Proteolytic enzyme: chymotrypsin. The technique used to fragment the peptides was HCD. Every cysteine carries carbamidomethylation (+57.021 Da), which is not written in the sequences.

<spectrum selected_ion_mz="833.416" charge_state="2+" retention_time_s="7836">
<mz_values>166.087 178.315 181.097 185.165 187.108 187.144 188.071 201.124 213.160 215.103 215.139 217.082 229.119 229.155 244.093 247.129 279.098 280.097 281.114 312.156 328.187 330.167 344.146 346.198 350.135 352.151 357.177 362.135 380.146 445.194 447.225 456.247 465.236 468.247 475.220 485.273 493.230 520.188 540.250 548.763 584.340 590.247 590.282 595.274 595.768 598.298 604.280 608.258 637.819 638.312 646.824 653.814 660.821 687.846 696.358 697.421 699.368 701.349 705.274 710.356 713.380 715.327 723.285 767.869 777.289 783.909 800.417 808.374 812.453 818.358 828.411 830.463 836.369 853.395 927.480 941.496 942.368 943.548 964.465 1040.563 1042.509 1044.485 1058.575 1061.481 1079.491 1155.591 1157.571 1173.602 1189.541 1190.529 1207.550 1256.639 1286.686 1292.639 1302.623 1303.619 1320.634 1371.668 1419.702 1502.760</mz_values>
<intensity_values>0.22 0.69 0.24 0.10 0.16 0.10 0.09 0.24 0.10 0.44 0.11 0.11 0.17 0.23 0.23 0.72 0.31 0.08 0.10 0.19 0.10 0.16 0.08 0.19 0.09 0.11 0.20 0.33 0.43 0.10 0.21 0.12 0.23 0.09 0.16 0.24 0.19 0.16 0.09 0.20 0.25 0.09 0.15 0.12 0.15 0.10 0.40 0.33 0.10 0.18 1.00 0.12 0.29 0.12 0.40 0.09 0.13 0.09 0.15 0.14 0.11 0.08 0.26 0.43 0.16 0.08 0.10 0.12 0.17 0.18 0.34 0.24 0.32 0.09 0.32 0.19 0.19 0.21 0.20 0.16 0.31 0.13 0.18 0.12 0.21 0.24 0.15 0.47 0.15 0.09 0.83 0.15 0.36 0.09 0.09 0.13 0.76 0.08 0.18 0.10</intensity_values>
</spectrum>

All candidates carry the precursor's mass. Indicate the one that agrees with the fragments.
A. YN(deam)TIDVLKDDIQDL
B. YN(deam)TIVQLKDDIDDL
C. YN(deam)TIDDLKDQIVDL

YN(deam)TIDDLKDQIVDL, option C.

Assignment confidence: 0.99
Fragment annotation:
| m/z | ion |
|---|---|
| 185.165 | internal IV-CO |
| 187.108 | internal VD-CO |
| 187.144 | internal TI-CO |
| 213.160 | internal IV |
| 215.103 | internal VD |
| 215.139 | internal TI |
| 217.082 | internal N(deam)T |
| 229.119 | y2-H2O |
| 244.093 | internal DQ |
| 247.129 | y2 |
| 279.098 | b2 |
| 312.156 | internal N(deam)TI-H2O |
| 328.187 | y3-H2O |
| 330.167 | internal N(deam)TI |
| 344.146 | internal IDD |
| 346.198 | y3 |
| 352.151 | a3 |
| 357.177 | internal DQI |
| 362.135 | b3-H2O |
| 380.146 | b3 |
| 445.194 | internal N(deam)TID |
| 456.247 | internal DQIV |
| 465.236 | a4 |
| 475.220 | b4-H2O |
| 485.273 | internal LKDQ |
| 493.230 | b4 |
| 540.250 | b9++ |
| 590.247 | b5-H2O |
| 595.274 | b10-H2O++ |
| 595.768 | b10-NH3++ |
| 604.280 | b10++ |
| 608.258 | b5 |
| 660.821 | b11++ |
| 701.349 | b12-H2O++ |
| 705.274 | b6-H2O |
| 710.356 | b12++ |
| 723.285 | b6 |
| 767.869 | b13++ |
| 808.374 | a7 |
| 812.453 | y7-H2O |
| 818.358 | b7-H2O |
| 830.463 | y7 |
| 836.369 | b7 |
| 943.548 | y8 |
| 964.465 | b8 |
| 1040.563 | y9-H2O |
| 1058.575 | y9 |
| 1061.481 | b9-H2O |
| 1079.491 | b9 |
| 1155.591 | y10-H2O |
| 1173.602 | y10 |
| 1189.541 | b10-H2O |
| 1190.529 | b10-NH3 |
| 1207.550 | b10 |
| 1286.686 | y11 |
| 1292.639 | a11 |
| 1302.623 | b11-H2O |
| 1303.619 | b11-NH3 |
| 1320.634 | b11 |
| 1419.702 | b12 |
| 1502.760 | y13 |